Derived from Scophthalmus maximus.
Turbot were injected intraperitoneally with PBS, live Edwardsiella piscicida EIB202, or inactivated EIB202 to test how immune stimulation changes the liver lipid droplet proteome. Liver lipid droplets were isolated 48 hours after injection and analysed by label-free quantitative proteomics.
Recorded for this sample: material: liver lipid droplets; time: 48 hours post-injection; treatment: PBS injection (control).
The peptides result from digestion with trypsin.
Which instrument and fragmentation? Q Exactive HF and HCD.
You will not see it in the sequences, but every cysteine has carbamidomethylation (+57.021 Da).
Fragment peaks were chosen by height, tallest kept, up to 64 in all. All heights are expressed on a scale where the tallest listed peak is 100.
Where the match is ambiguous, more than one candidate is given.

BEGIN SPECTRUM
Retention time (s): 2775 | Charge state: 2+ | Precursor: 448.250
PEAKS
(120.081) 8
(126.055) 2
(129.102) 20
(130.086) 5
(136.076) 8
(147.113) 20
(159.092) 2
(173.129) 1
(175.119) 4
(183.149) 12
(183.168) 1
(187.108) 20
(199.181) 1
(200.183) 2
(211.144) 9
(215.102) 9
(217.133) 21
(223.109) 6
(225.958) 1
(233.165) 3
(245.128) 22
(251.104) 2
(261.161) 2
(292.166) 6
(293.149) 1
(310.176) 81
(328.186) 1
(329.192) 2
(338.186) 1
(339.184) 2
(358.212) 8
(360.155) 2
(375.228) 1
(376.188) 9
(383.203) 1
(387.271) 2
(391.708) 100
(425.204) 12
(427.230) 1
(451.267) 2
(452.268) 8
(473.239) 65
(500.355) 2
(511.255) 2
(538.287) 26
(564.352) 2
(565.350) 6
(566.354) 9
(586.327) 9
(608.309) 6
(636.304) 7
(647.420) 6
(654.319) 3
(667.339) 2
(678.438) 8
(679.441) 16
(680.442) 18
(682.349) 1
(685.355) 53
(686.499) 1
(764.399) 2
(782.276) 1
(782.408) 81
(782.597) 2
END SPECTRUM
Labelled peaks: 147.113 -> y1, 310.176 -> y2, 425.204 -> y3, 538.287 -> y4, 685.355 -> y5, 782.408 -> y6, 391.708 -> y6 2+, 211.144 -> b2, 358.212 -> b3, 586.327 -> b5, 129.102 -> y1-H2O, 130.086 -> y1-NH3, 292.166 -> y2-H2O, 293.149 -> y2-NH3, 667.339 -> y5-H2O, 764.399 -> y6-H2O, 183.149 -> a2, 217.133 -> int(PF-CO), 233.165 -> int(FL-CO), 245.128 -> int(PF), 261.161 -> int(FL), 376.188 -> int(FLD), 473.239 -> int(PFLD), 636.304 -> int(PFLDY), 120.081 -> Imm-F, 136.076 -> Imm-Y
Best hit: IPFLDYK
Est. probability: 0.99
Other contenders: none close
Modifications: none | Calculated monoisotopic mass: 894.4851 Da | Intensity explained: 79% | Bonds covered: 6 of 6 | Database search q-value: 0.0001 | Measured neutral mass: 894.485 Da | Residues whose order the peaks leave open: none